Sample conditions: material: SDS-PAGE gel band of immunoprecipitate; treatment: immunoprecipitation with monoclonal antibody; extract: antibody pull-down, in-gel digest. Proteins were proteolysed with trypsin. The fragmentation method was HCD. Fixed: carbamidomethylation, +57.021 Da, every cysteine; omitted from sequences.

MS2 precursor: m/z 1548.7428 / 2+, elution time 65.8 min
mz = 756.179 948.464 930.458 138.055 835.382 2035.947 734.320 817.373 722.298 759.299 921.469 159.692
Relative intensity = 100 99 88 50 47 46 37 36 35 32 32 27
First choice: GTDGVEYLLIPVDNGTLTDFLEKEEEEA - 60%; else other - 40%
Observed mass: 3095.471 Da
Fragment matches: 722.298 b7, 734.320 y6, 817.373 b8-H2O, 835.382 b8, 930.458 b9-H2O, 948.464 b9, 2035.947 y18